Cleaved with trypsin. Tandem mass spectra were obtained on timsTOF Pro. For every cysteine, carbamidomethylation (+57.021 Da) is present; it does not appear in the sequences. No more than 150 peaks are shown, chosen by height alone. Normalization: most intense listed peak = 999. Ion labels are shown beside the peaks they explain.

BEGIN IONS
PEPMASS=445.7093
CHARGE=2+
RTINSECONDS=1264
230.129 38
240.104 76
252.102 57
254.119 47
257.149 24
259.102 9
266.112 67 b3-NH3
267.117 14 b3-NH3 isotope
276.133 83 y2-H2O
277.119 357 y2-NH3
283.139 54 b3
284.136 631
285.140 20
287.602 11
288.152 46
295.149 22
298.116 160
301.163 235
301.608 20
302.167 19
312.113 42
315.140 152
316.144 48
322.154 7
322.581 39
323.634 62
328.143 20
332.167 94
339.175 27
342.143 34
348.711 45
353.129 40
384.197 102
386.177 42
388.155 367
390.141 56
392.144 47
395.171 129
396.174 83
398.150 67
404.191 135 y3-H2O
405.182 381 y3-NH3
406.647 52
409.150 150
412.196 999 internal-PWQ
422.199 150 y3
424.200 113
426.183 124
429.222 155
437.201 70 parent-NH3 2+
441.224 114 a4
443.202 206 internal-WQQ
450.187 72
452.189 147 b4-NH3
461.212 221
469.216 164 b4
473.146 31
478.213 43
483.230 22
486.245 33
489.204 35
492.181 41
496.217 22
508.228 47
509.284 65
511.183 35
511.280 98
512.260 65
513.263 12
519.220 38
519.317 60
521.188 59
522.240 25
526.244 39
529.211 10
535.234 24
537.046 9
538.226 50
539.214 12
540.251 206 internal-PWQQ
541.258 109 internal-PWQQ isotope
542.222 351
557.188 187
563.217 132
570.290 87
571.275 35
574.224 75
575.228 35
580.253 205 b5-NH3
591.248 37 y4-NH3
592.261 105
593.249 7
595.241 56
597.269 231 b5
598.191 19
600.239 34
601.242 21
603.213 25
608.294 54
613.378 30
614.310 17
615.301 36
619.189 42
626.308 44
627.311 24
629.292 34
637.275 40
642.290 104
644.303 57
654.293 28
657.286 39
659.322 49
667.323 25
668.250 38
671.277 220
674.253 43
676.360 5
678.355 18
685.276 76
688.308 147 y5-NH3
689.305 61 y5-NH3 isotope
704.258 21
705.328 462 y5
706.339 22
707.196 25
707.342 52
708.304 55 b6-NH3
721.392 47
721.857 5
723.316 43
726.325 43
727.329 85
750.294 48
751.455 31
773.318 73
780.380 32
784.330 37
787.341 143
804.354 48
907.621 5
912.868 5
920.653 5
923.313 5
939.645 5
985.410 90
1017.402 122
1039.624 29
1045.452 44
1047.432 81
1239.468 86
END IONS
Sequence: ANPWQQF (very likely)
Elemental formula: C42H55N11O11
Calculated mass: 889.4083 Da
Explained intensity: 35%
Backbone bonds with an ion: 4 of 6
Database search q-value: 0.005
Observed mass: 889.404 Da
Order not shown by the fragments: A1-N2, Q6-F7